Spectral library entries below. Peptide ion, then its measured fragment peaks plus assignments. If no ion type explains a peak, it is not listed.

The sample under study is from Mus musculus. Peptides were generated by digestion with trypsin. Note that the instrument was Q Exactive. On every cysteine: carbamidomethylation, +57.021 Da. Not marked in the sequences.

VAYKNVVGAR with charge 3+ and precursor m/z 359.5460
m_z = 84.08 y = 100 assignment = Imm-K-NH3 / m_z = 112.09 y = 12 assignment = Imm-R-NH3 / m_z = 136.08 y = 65 assignment = Imm-Y / m_z = 143.12 y = 58 assignment = a2+ / m_z = 158.09 y = 35 assignment = y1-NH3+ /
m_z = 171.11 y = 25 assignment = b2+ / m_z = 175.12 y = 87 assignment = y1+ / m_z = 286.15 y = 10 assignment = y3-NH3+ / m_z = 303.18 y = 87 assignment = y3+ / m_z = 402.24 y = 35 assignment = y4+ /
m_z = 501.31 y = 23 assignment = y5+ / m_z = 548.32 y = 12 assignment = a5+ / m_z = 558.30 y = 10 assignment = b5-H2O+ / m_z = 576.32 y = 12 assignment = b5+ / m_z = 615.35 y = 59 assignment = y6+ /
m_z = 743.45 y = 17 assignment = y7+
Probability correct: 99%